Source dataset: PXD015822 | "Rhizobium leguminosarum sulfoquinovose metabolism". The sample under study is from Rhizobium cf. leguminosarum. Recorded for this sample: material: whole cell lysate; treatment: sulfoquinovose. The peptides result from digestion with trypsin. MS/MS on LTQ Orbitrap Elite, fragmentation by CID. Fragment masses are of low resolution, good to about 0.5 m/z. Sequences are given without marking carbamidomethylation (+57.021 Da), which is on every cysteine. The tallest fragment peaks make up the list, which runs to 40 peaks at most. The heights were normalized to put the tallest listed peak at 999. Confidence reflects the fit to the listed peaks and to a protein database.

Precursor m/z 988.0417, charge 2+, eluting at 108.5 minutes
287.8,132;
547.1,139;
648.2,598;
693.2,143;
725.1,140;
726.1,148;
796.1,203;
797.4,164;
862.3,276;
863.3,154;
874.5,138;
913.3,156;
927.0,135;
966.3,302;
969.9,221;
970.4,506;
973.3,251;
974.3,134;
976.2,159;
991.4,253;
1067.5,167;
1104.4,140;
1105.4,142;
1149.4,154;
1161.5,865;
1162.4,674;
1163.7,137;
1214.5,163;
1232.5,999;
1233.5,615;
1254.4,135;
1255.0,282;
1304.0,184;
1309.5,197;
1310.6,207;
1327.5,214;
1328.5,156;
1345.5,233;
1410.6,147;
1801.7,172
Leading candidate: STLLNTIAGLETITSGDIR
Chance of being right: 99%
Modifications: none
Elemental formula: C84H147N23O31
Precursor error: +2.8 ppm
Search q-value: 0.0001
Neutral mass: 1974.069 Da
Order not shown by the fragments: S1-T6, S15-R19
Ions assigned: 547.1 [y5], 648.2 [y6], 862.3 [y8], 991.4 [y9], 1104.4 [y10], 1161.5 [y11], 1232.5 [y12], 1345.5 [y13], 1214.5 [b12], 1327.5 [b13], 973.3 [y9-H2O], 725.1 [b7-H2O], 726.1 [b7-NH3], 797.4 [b8-NH3], 1310.6 [b13-NH3], 1410.6 [b14-H2O], 863.3 [y8 isotope], 1162.4 [y11 isotope], 1233.5 [y12 isotope]